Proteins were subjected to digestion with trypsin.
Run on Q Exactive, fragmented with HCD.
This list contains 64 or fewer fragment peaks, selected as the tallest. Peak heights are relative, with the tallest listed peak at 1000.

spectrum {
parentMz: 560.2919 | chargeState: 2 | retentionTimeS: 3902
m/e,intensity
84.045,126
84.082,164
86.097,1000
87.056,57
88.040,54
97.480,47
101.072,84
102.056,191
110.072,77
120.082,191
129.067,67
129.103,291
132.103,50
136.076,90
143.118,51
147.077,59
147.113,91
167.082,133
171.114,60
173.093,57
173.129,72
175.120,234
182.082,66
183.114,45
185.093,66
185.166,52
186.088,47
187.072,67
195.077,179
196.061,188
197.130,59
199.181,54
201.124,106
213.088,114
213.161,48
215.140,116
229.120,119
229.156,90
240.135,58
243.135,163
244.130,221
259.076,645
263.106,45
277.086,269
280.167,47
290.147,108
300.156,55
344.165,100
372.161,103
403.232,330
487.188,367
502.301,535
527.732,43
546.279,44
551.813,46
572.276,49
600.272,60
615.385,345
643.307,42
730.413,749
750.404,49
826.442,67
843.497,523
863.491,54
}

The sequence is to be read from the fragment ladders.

Precursor (2+) at m/z 560.2919: neutral mass 1118.569 Da.

y-ion series, C-terminus onward, starting at 19.018 (water plus a proton):
y1 175.120: +156.102 = R
y2 290.147: +115.027 = D
y3 403.232: +113.085 = L/I
y4 502.301: +99.069 = V
y5 615.385: +113.084 = L/I
y6 730.413: +115.028 = D
y7 843.497: +113.084 = L/I
From the end of the y ladder to the whole peptide (MH+): 276.08 = a gap (could be E + M(+15.99), in either order)

What the steps support is (276.08 Da)LDLVLDR; they leave the rest open. Read L as L or I.

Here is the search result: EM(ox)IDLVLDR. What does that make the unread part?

276.08 Da is EM(ox), whose residues add up to 276.078.
Its calculated mass is 1118.564 Da, and the precursor gives 1118.569.

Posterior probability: 99%
Assigned peaks: 175.12 = y1 | 290.15 = y2 | 403.23 = y3 | 502.30 = y4 | 615.39 = y5 | 730.41 = y6 | 843.50 = y7 | 277.09 = b2 | 213.09 = b2-CH4SO | 259.08 = b2-H2O | 372.16 = b3-H2O | 487.19 = b4-H2O | 600.27 = b5-H2O | 102.06 = a1 | 185.17 = LV-CO internal | 201.12 = ID-CO internal | 213.16 = LV internal | 229.12 = ID internal | 84.05 = immonium E-H2O | 86.10 = immonium L/I | 88.04 = immonium D